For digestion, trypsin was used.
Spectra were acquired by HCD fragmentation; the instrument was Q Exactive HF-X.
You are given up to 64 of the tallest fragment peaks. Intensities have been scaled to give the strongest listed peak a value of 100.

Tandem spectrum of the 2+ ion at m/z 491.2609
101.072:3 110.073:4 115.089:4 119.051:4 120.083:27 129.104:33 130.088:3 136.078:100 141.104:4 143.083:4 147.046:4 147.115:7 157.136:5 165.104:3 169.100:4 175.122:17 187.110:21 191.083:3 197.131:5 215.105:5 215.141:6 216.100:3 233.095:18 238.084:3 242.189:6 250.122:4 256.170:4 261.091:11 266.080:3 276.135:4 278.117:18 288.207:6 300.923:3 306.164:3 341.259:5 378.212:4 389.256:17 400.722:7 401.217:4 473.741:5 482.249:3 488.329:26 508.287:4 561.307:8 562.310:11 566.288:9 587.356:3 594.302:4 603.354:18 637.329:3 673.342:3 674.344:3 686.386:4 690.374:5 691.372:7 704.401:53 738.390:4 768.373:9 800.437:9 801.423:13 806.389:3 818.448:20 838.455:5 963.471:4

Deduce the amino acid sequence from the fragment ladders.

The neutral mass of the precursor (m/z 491.2609, 2+) is 980.507 Da.

Starting from water plus a proton (19.018), the y series reads from the C-terminus:
y1 175.122: +156.104 = R
y2 288.207: +113.085 = L/I
y3 389.256: +101.049 = T
y4 488.329: +99.073 = V
y5 603.354: +115.025 = D
y6 704.401: +101.047 = T
y7 818.448: +114.047 = N
Between the last y ion and the whole peptide (MH+): 163.07 = Y

Record: peptide YNTDVTLR, matched; mass 980.493 Da, calculated. The masses do not tell L from I, so that choice is not read from the ladders.

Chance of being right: 99%
Labelled peaks: 136.08 imm(Y), 175.12 y1, 187.11 DV-CO internal, 197.13 TL-H2O internal, 215.11 DV internal, 215.14 TL internal, 216.10 NT internal, 250.12 a2, 261.09 b2-NH3, 278.12 b2, 288.21 y2, 389.26 y3, 400.72 y7-H2O++, 401.22 y7-NH3++, 488.33 y4, 603.35 y5, 686.39 y6-H2O, 704.40 y6, 800.44 y7-H2O, 801.42 y7-NH3, 818.45 y7